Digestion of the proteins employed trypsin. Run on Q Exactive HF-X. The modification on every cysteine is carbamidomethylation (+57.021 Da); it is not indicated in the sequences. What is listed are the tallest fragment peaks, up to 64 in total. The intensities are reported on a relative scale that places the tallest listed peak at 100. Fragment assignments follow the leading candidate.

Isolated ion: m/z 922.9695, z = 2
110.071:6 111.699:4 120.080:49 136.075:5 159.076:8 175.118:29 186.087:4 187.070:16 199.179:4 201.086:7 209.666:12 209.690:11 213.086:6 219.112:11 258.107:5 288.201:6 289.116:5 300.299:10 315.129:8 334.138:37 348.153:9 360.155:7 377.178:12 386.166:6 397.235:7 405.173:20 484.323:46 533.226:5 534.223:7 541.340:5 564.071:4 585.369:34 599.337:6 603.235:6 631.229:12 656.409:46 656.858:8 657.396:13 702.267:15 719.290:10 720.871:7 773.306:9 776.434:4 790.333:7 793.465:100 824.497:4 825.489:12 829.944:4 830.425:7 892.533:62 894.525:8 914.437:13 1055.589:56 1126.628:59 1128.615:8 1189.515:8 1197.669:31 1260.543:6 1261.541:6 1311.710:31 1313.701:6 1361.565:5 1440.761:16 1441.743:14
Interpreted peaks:
ion	m/z
y1 +R	175.118
y2 +I	288.201
y4 +PV	484.323
y5 +T	585.369
y6 +A	656.409
y7 +H	793.465
y8 +V	892.533
y9 +Y	1055.589
y10 +A	1126.628
y11 +A	1197.669
y11^2+	599.337
y12 +N	1311.710
y13 +E	1440.761
y13^2+	720.871
b2 +GE	187.070
b3 +F	334.138
b4 +A	405.173
b5 +E	534.223
b7 +NA	719.290
b8 +A	790.333
b11 +YVH	1189.515
b12 +A	1260.543
y7-NH3	776.434
b6-NH3	631.229
b7-NH3	702.267
b8-NH3	773.306
a2	159.076
a4	377.178
int(NA)	186.087
int(AE)	201.086
int(FA)	219.112
int(AEN)	315.129
int(EFA)	348.153
int(AENA)	386.166
imm. H	110.071
imm. F	120.080
imm. Y	136.075
b12 iso1	1261.541
Match: GEFAENAAYVHATPVIR
Probability correct: 0.99
Formula: C83H125N23O25
Error: +1.5 ppm
Share of listed intensity explained: 81%
Observed mass: 1843.924 Da